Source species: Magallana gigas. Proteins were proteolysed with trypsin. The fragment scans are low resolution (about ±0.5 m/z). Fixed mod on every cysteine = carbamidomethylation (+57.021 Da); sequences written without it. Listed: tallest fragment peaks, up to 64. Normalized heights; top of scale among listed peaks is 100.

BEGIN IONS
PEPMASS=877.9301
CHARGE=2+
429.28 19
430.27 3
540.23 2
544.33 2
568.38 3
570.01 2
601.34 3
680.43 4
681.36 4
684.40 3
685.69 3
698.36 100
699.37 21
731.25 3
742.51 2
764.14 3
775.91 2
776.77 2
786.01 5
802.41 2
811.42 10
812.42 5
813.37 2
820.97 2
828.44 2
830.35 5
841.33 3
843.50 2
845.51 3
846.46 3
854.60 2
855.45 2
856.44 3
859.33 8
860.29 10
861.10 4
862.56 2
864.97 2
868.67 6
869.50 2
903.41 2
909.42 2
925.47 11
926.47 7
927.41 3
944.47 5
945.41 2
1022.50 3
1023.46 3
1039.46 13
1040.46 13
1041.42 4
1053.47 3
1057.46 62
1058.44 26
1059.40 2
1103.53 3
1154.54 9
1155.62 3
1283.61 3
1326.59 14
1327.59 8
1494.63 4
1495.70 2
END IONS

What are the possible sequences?
ALSEAETQNLPGDPANK
Confidence: confident
Could also be: none

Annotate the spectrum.
ion	m/z
y4	429.28
y4 13C	430.27
y5	544.33
y7-NH3	681.36
b7-H2O	684.40
y7	698.36
y7 13C	699.37
y15++	786.01
y8	811.42
b8	830.35
y9	925.47
b9	944.47
b9 13C	945.41
b10-H2O	1039.46
y10	1053.47
b10	1057.46
b10 13C	1058.44
y11 or b11	1154.54
y12	1283.61
b13	1326.59
b13 13C	1327.59
b15	1494.63
b15 13C	1495.70